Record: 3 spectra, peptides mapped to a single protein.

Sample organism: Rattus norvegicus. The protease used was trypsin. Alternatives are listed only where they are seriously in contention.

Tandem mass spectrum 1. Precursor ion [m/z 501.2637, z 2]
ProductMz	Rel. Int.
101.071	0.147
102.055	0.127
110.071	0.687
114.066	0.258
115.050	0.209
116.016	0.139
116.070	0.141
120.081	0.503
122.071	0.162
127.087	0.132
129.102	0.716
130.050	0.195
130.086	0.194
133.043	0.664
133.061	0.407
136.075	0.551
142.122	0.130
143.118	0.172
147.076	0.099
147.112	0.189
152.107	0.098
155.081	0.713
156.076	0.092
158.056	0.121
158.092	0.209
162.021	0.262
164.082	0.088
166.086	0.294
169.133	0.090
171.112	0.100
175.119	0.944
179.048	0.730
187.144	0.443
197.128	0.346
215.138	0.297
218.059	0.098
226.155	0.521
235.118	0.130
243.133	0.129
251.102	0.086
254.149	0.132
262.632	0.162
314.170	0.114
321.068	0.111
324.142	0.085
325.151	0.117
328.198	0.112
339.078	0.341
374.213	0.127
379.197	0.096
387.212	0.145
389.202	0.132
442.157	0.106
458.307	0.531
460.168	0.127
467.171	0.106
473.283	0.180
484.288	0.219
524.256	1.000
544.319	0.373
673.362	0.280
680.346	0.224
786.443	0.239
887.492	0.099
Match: (pyro)-QLPGVPHDR - 0.95
Peak labels: y1 +R 175.119; y4 +PHD 524.256; y4(2+) 262.632; y6 +GV 680.346; y7(2+) +P 389.202; b4 379.197; y1-NH3 158.092; a2 197.128; internal PGV 254.149; imm. Q 101.071; imm. H 110.071

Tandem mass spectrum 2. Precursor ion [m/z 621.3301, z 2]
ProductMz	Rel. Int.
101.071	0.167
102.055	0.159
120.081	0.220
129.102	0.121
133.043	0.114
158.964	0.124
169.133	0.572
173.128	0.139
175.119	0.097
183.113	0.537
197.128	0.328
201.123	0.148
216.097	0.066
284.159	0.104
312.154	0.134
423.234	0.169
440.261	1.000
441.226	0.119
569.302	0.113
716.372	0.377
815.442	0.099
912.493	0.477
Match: VTEPVFEPPAR - 0.99
Peak labels: y1 +R 175.119; y4 +PPA 440.261; y5 +E 569.302; y6 +F 716.372; y7 +V 815.442; y8 +P 912.493; b2 +VT 201.123; y4-NH3 423.234; b2-H2O 183.113; b3-H2O 312.154; a2 173.128; internal PV-CO 169.133; internal PV 197.128; imm. E 102.055; imm. F 120.081

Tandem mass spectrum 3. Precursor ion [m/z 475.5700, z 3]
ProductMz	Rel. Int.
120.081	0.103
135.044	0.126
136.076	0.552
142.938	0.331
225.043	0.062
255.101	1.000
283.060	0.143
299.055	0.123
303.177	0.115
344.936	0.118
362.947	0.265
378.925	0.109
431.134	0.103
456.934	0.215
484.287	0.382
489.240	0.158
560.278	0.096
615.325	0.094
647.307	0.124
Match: RLVDMYSAGEQR - 0.99
Peak labels: y2 +QR 303.177; y4 +GE 489.240; y5 +A 560.278; y6 +S 647.307; b4 484.287; b5 +M 615.325; imm. Y 136.076

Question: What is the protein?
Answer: Matrix remodeling-associated protein 8 (Mxra8, Q5XI43).

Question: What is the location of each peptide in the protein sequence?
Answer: RLVDMYSAGEQR (86-97), QLPGVPHDR (209-217), VTEPVFEPPAR (290-300).

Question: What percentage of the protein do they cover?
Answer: 32 out of 382 residues (8%).